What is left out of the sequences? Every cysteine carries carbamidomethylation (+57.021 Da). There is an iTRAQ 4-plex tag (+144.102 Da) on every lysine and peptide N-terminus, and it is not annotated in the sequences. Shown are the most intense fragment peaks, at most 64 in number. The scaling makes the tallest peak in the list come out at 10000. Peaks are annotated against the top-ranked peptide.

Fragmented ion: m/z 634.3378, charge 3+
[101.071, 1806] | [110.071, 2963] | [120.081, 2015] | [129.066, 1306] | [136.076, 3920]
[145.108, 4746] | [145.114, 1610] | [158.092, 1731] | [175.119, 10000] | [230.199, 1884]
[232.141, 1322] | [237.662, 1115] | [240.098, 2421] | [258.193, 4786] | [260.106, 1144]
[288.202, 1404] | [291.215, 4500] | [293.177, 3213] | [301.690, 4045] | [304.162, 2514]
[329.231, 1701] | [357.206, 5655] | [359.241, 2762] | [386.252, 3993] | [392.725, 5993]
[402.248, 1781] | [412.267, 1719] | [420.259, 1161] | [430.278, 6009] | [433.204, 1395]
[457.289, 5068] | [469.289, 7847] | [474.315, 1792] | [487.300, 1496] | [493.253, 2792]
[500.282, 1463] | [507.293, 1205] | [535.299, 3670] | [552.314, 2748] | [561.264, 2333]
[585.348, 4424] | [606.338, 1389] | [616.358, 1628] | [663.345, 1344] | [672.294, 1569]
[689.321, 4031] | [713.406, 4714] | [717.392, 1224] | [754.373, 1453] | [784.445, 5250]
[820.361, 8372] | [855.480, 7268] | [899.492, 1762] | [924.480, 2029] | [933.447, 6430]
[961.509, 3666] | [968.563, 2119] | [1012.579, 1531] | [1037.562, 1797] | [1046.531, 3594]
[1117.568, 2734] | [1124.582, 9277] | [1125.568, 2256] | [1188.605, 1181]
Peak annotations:
y1+ 175.119
y2+ 304.162
y3+ 433.204
y4+ 561.264
y5+ 689.321
y6+ 820.361
y7+ 933.447
y8+ 1046.531
y9+ 1117.568
y10+ 1188.605
b1+ 258.193
b2+ 329.231
b3+ 457.289
b4+ 585.348
b5+ 713.406
b6+ 784.445
b7+ 855.480
b8+ 968.563
y1-NH3+ 158.092
y5-NH3+ 672.294
a1+ 230.199
internal MQ 260.106
Imm-Q 101.071
tag ion 145.108
Assignment: LAQQQAALLMQQEER
Estimated confidence: 99%
Close rivals: nothing close
Molecular formula: C77[13C]3H137N24[15N]O26S
Source protein: Splicing factor 3B subunit 2 (Sf3b2, Q3UJB0)
Protein positions: 149-163
Species: Mus musculus
Residues the ladder does not order: none

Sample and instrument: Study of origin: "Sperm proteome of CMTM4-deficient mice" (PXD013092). Sample organism: Mus musculus. Conditions of this sample: material: sperm; itraq mix: Cmtm4 knockout and wild type. Enzymatic digestion was performed using trypsin. Instrument of acquisition: Q Exactive.